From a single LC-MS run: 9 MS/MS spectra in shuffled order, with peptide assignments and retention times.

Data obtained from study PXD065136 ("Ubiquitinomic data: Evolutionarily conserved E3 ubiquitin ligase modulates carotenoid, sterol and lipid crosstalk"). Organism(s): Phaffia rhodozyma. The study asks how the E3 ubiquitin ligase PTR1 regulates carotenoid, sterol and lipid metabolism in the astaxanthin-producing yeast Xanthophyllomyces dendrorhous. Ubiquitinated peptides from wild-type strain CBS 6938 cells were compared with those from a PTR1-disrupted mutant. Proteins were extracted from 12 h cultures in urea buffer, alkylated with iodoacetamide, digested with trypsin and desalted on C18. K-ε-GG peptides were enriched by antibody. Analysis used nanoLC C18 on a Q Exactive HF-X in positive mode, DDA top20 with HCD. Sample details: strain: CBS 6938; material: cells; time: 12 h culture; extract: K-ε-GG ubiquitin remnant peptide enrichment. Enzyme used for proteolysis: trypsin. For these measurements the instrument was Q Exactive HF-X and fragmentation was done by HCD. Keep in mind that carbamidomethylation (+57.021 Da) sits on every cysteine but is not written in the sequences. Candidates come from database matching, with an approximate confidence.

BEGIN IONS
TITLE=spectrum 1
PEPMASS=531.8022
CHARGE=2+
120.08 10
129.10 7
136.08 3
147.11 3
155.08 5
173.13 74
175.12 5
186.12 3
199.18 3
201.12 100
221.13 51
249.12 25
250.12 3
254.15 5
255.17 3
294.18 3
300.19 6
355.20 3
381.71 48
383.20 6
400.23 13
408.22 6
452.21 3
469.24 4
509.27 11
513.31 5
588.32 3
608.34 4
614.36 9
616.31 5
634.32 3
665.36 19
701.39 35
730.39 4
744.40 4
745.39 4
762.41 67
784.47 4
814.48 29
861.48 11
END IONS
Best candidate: TFISTLPQR [high, 99%]
Peak labels:
Imm-F	120.08
y1	175.12
a2	221.13
b2	249.12
y3-NH3	383.20
y3	400.23
y4	513.31
y5	614.36
y6	701.39
y7	814.48
RT: 56.7 min

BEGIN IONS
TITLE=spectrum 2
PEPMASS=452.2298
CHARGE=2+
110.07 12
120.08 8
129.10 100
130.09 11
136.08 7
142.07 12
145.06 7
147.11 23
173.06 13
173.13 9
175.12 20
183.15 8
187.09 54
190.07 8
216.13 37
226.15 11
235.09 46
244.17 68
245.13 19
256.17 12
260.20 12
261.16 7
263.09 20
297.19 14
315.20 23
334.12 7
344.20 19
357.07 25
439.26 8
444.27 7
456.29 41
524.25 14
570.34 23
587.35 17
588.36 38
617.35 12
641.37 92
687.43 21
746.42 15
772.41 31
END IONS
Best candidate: MMANPAIR [high, 99%]
Peak labels:
y1	175.12
a2	235.09
b2	263.09
b3	334.12
y4-NH3	439.26
y4	456.29
y5	570.34
y6	641.37
y7	772.41
RT: 33.4 min

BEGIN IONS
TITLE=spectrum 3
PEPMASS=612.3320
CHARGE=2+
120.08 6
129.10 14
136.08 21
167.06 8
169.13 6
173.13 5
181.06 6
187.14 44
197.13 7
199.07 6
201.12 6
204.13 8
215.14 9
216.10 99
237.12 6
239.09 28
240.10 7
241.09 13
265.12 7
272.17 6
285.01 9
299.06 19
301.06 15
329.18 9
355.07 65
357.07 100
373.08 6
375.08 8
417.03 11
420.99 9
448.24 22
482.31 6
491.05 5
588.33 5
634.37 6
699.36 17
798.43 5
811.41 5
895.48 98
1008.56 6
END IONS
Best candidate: SQIPVGCPIPR [high, 99%]
Peak labels:
b2-NH3	199.07
b2	216.10
y2	272.17
b3	329.18
y8++	448.24
y4	482.31
y6	699.36
y7	798.43
y8	895.48
y9	1008.56
RT: 53.9 min

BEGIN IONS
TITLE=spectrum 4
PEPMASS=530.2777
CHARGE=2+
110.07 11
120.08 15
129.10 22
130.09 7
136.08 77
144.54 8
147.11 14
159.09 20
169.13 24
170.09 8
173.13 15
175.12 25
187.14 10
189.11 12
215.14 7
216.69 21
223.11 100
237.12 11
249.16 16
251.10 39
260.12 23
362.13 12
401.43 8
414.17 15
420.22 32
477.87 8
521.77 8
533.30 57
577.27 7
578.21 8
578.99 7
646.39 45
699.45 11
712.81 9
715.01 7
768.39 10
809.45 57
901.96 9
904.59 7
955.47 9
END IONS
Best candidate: SYYLLTSGR [high, 99%]
Peak labels:
Imm-Y	136.08
y1	175.12
int(LT-CO)	187.14
int(LT)	215.14
a2	223.11
b2	251.10
b3	414.17
y4	420.22
precursor-NH3++	521.77
y5	533.30
y6	646.39
y7	809.45
RT: 60.0 min

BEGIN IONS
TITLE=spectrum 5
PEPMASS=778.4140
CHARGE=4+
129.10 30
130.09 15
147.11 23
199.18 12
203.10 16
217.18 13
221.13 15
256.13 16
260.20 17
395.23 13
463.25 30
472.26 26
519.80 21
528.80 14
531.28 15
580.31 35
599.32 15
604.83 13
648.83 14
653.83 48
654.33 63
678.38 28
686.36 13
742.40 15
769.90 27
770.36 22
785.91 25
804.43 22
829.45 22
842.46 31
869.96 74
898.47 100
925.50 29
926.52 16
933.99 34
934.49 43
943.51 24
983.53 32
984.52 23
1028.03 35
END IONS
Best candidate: TTAKEPTLTLSTAGPASSSPTKPHAPSVFTK [high, 99%]
Peak labels:
y1-H2O	129.10
y1-NH3	130.09
y1	147.11
b2	203.10
b3-H2O	256.13
y3	395.23
b9-H2O++	463.25
b9++	472.26
b10-H2O++	519.80
b10++	528.80
b5	531.28
y17+++	580.31
y18+++	599.32
y6	678.38
y14++	742.40
y15++	785.91
b8	842.46
y17++	869.96
y18++	898.47
b9-H2O	925.50
y19++	933.99
y19++ isotope	934.49
b9	943.51
y9	983.53
y20++	984.52
y21++	1028.03
RT: 61.7 min

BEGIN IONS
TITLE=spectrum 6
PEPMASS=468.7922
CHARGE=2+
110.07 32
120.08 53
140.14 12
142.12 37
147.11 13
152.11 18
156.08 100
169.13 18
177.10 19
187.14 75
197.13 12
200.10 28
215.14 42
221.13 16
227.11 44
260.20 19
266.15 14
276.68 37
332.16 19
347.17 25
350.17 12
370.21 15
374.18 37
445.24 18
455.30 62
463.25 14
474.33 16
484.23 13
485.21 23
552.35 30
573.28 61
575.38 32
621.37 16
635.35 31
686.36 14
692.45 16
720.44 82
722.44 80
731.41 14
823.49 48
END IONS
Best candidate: LTFTTLIK [high, 99%]
Peak labels:
Imm-F	120.08
y1	147.11
a2	187.14
b2-H2O	197.13
b2	215.14
y2	260.20
int(TFT-H2O)	332.16
int(TFT)	350.17
b4-H2O	445.24
b4	463.25
y4	474.33
y5	575.38
y6	722.44
y7	823.49
RT: 82.0 min

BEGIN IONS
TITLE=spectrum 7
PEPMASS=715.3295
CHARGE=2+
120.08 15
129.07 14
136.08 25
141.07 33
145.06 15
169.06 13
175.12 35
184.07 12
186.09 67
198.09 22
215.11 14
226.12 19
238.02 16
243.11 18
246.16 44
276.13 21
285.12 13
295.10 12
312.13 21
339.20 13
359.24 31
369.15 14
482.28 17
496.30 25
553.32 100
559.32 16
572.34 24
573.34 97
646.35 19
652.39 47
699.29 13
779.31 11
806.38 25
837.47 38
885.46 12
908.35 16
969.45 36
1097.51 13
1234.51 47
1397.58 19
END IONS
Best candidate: GQFQYCSPSVTR [high, 99%]
Peak labels:
Imm-F	120.08
Imm-Y	136.08
b2-NH3	169.06
y1	175.12
b2	186.09
y5	559.32
y6	646.35
y7	806.38
y8	969.45
y9	1097.51
RT: 48.2 min

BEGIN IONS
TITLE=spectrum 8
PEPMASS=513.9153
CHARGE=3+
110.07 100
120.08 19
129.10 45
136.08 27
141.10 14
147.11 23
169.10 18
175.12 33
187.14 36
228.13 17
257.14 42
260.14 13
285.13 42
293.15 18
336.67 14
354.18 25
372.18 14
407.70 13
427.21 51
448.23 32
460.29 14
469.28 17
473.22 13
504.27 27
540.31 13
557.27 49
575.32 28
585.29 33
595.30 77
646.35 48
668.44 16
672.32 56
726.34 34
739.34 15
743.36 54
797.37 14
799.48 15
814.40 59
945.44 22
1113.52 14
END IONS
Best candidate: HFAAPAMAASHCLR [high, 99%]
Peak labels:
Imm-H	110.07
Imm-F	120.08
int(AP-CO)	141.10
int(AP)	169.10
y1	175.12
a2	257.14
b2	285.13
y4++	293.15
y5++	336.67
y6++	372.18
y7++	407.70
b4	427.21
y3	448.23
y8++	473.22
y10++	557.27
y4	585.29
b6	595.30
y5	672.32
b7	726.34
y6	743.36
b8	797.37
y7	814.40
y8	945.44
y10	1113.52
RT: 43.3 min

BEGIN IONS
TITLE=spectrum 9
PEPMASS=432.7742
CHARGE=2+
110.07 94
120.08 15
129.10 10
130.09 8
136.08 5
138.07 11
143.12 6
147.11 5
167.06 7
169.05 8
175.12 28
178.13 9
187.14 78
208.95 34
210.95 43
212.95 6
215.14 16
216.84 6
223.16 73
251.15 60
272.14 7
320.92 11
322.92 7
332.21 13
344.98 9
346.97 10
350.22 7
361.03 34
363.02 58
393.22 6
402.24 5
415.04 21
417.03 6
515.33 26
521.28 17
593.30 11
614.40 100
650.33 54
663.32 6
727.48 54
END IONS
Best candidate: HLVLLNR [high, 99%]
Peak labels:
Imm-H	110.07
y1	175.12
a2	223.16
b2	251.15
y2-NH3	272.14
b3-H2O	332.21
b3	350.22
y3	402.24
y4	515.33
y5	614.40
y6	727.48
RT: 36.2 min